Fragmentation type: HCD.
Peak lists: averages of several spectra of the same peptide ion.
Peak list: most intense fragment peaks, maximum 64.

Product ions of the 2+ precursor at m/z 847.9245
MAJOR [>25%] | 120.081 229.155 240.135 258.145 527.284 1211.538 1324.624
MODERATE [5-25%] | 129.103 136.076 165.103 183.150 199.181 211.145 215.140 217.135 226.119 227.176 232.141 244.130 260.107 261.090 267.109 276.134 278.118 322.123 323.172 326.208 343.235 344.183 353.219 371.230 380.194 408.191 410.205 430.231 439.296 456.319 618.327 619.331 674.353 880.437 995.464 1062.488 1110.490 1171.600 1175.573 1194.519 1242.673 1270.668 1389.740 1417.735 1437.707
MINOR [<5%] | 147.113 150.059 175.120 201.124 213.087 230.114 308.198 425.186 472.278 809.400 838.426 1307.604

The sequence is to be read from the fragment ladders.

The precursor's neutral mass is 1693.834 Da, given m/z 847.9245 and charge 2+.

y series | from C-terminus | start H2O + H+ (19.018):
y1 150.059: +131.041 = M
y2 278.118: +128.059 = Q
y3 425.186: +147.068 = F
y(n) 809.400: +384.214 = a gap that this step does not resolve
y(n) 880.437: +71.037 = A
y(n) 995.464: +115.027 = D
y(n) 1110.490: +115.026 = D
y(n) 1211.538: +101.048 = T
y(n) 1324.624: +113.086 = L/I
y(n) 1437.707: +113.083 = L/I
Delta mass, final y ion to intact peptide (MH+): 257.13 = a gap consistent with A + W, or E + K, or R + T

b fragments, read from the N-terminus, starting with one proton (1.007):
b(n) 258.145: +257.138 = a gap consistent with E + K, or R + T
b(n) 371.230: +113.085 = L/I
b(n) 1171.600: +800.370 = a gap that this step does not resolve
b(n) 1270.668: +99.068 = V
b(n) 1417.735: +147.067 = F
Going from the last b ion to the whole peptide (MH+ minus water): 259.10 = a gap consistent with C + R, or M + Q

Joining the ladders at b 1171.600 and y 809.400: 285.15 = a gap consistent with E + R, or V + W

Combined: [257.138]LLTDDA[285.15]VFQM. These steps give only the mass of each gap. I and L are not distinguished.

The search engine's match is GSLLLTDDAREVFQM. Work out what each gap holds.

Gap 257.138 -> GSL (257.138)
Gap 285.15 -> RE (285.144)
Total: 1693.835 Da calculated, 1693.834 Da from the precursor.

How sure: very high
Peak identities:
150.059  y1 +M
278.118  y2 +Q
425.186  y3 +F
809.400  y6 +REV
880.437  y7 +A
995.464  y8 +D
1110.490  y9 +D
1211.538  y10 +T
1324.624  y11 +L
1437.707  y12 +L
258.145  b3 +GSL
371.230  b4 +L
1171.600  b11
1270.668  b12 +V
1417.735  b13 +F
260.107  y2-H2O
261.090  y2-NH3
1194.519  y10-NH3
1307.604  y11-NH3
240.135  b3-H2O
353.219  b4-H2O
343.235  a4
1242.673  a12
1389.740  a13
199.181  int(LL-CO)
201.124  int(SL)
215.140  int(LT)
227.176  int(LL)
276.134  int(FQ)
120.081  imm(F)